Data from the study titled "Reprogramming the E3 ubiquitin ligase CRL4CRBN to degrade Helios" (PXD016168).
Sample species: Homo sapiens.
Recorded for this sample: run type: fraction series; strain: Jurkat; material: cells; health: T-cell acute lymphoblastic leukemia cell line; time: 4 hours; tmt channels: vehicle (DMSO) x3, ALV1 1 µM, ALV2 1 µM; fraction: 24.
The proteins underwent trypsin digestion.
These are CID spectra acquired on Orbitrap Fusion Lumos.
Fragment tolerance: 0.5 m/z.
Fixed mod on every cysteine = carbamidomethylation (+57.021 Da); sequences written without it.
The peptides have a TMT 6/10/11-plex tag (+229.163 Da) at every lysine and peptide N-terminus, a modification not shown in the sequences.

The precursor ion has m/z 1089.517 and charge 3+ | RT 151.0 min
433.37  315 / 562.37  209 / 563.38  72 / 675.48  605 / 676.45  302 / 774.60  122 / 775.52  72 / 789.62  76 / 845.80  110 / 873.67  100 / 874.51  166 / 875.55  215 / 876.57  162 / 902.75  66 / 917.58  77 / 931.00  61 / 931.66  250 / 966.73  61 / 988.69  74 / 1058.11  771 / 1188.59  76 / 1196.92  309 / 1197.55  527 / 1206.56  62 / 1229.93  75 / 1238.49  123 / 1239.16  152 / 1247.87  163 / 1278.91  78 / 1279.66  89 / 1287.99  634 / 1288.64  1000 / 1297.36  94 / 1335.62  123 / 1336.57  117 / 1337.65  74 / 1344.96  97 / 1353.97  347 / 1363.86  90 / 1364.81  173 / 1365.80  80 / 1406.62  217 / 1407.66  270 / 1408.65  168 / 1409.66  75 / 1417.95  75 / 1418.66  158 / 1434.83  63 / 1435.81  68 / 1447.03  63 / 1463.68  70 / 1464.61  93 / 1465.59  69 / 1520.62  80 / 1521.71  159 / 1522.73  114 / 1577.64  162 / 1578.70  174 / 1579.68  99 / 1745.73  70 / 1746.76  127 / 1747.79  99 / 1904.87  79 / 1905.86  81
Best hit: WEENCEEEAGGGPASASCQLTVLEGK - high
Modifications: only the fixed ones | Monoisotopic mass: 3265.5273 Da | Intensity explained: 40% | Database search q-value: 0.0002 | Neutral mass: 3265.529 Da | Order taken from the database: W1-E3, N4-E7, P13-A14, S17-Q19, G25-K26
Peaks accounted for: 433.37 y2; 562.37 y3; 563.38 y3+i; 675.48 y4; 676.45 y4+i; 774.60 y5; 775.52 y5+i; 845.80 y14²⁺; 873.67 b14²⁺; 875.55 y6; 902.75 y16²⁺; 931.00 y17²⁺; 966.73 y18²⁺; 988.69 y7; 1188.59 b7-H2O; 1196.92 b20²⁺; 1206.56 b7; 1297.36 y23²⁺; 1335.62 b8; 1336.57 b8+i; 1363.86 y10; 1406.62 b9; 1434.83 y11; 1463.68 b10; 1520.62 b11; 1521.71 y12; 1522.73 y12+i; 1577.64 b12; 1578.70 b12+i; 1745.73 b14